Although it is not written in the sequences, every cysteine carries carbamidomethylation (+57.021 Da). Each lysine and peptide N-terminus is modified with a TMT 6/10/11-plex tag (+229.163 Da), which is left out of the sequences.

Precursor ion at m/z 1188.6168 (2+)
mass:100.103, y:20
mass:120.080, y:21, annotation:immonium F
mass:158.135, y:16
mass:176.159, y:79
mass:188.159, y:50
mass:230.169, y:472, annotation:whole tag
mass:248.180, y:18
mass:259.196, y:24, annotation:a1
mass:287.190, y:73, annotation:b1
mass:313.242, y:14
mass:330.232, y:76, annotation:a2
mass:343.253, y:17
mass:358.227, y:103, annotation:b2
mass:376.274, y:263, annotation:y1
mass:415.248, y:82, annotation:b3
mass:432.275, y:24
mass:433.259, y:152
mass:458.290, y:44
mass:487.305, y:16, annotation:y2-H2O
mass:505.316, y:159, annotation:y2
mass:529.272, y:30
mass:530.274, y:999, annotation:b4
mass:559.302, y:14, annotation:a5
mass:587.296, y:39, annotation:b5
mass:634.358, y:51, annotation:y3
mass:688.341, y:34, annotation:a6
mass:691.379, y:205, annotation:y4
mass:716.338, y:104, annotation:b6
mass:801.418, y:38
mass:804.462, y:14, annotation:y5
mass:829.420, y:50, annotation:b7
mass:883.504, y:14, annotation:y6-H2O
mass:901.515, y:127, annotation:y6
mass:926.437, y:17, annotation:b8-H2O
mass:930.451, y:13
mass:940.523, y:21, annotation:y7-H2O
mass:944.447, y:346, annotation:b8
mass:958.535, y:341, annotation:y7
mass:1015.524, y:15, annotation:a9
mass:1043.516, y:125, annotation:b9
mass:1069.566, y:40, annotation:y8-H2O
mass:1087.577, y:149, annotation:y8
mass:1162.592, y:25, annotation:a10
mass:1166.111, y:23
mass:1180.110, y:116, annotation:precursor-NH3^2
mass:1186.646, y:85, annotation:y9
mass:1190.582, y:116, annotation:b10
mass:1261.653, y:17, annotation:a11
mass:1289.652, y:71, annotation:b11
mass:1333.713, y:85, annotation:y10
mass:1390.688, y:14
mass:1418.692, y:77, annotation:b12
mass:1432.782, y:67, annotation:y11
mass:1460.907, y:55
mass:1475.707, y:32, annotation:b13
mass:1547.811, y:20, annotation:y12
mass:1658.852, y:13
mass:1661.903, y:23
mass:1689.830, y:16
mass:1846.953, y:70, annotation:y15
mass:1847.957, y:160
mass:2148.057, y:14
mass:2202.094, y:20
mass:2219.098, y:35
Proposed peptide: GAGDGELDVFVEGPLGEEK
Est. probability: 0.99
Molecular formula: C99[13C]8H168N22[15N]2O36 | Calculated monoisotopic mass: 2375.2262 Da | Bond coverage: 18 of 18 | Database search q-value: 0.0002 | Neutral mass: 2375.219 Da

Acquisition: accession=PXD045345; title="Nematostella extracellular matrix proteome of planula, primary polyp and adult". Organism: Nematostella vectensis. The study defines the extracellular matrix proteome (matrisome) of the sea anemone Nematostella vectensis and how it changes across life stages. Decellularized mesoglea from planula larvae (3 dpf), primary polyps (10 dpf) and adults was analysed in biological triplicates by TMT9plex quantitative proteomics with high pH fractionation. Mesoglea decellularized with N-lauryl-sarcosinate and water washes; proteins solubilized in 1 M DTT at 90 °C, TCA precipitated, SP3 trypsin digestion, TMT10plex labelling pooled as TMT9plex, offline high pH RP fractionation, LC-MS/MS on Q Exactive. Recorded for this sample: material: decellularized mesoglea (extracellular matrix). Digestion was done with trypsin. The mass spectrometer used for acquisition was Q Exactive.